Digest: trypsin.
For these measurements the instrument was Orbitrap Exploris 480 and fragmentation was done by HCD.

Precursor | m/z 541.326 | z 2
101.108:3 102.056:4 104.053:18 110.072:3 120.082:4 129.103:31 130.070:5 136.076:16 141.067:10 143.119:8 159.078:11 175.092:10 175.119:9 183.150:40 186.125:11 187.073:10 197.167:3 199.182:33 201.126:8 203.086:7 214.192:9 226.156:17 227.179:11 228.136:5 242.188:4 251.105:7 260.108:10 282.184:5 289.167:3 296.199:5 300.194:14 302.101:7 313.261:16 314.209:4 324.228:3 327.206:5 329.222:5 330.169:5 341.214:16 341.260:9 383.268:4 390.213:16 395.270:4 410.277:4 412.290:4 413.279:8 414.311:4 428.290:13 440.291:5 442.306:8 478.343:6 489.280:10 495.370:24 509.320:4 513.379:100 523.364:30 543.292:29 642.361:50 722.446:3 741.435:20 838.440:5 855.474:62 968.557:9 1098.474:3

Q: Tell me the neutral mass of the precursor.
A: It comes to 1080.637 Da, via (m/z − 1.00728) × 2.

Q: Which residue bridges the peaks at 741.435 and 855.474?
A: It works out to 114.039, which fits asparagine (N) (residue mass 114.043).

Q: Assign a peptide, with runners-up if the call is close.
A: ILNVVGRPVD (99%)

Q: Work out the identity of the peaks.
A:
330.169: y3
543.292: y5
642.361: y6
741.435: y7
855.474: y8
968.557: y9
227.179: b2
440.291: b4
838.440: y8-NH3
199.182: a2
327.206: int. LNV

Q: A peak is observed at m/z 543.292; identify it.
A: The peak at m/z 543.292 comes from y5, that is, the last 5 residues (GRPVD), charge 1+.

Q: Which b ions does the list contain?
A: b2 and b4.

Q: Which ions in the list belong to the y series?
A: y3, y5, y6, y7, y8 and y9.